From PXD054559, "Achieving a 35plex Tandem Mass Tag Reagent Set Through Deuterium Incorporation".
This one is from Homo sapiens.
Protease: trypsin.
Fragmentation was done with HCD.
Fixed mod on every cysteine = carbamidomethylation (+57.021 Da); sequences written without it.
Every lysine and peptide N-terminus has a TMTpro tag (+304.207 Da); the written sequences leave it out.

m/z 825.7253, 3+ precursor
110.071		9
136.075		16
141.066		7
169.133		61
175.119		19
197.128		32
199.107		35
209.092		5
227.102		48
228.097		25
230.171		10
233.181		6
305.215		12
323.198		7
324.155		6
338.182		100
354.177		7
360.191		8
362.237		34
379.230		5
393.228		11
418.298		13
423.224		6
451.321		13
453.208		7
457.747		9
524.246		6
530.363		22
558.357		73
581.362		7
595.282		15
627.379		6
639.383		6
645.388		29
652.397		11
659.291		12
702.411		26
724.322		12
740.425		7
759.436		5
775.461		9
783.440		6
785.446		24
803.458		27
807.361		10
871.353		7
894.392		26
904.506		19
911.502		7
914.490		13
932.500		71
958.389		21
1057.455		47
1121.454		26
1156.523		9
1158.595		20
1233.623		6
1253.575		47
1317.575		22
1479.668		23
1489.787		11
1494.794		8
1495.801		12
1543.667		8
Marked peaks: 175.12 -> y1 +R, 338.18 -> y2 +Y, 453.21 -> y3 +D, 524.25 -> y4 +A, 595.28 -> y5 +A, 724.32 -> y6 +E, 871.35 -> y7 +M[+15.9949], 958.39 -> y8 +S, 1121.45 -> y9 +Y, 1317.58 -> y11 +PV, 659.29 -> y11²⁺, 1543.67 -> y13 +PE, 362.24 -> b1 +G, 558.36 -> b3 +PV, 645.39 -> b4 +S, 702.41 -> b5 +G, 803.46 -> b6 +T, 932.50 -> b7 +E, 1158.60 -> b9 +PE, 807.36 -> y7-CH4SO, 894.39 -> y8-CH4SO, 1057.46 -> y9-CH4SO, 1156.52 -> y10-CH4SO, 1253.58 -> y11-CH4SO, 1479.67 -> y13-CH4SO, 627.38 -> b4-H2O, 785.45 -> b6-H2O, 914.49 -> b7-H2O, 530.36 -> a3, 775.46 -> a6, 904.51 -> a7, 169.13 -> int. PV-CO, 197.13 -> int. PV, 199.11 -> int. EP-CO, 209.09 -> int. EP-H2O, 227.10 -> int. EP, 324.16 -> int. PEP, 360.19 -> int. PVY, 423.22 -> int. PEPV, 136.08 -> imm Y, 305.22 -> tag ion
ID: GPVSGTEPEPVYSM[+15.9949]EAADYR, 0.99
PTMs: oxidation on M14; Chemical formula: C101[13C]7H164N24[15N]2O38S; Matched intensity: 83%; Cleavages seen: 16 of 19; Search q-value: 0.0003; Protein: Src substrate cortactin (CTTN, Q14247); Position in protein: 435-454; Protein's organism: Homo sapiens; Neutral mass: 2474.154 Da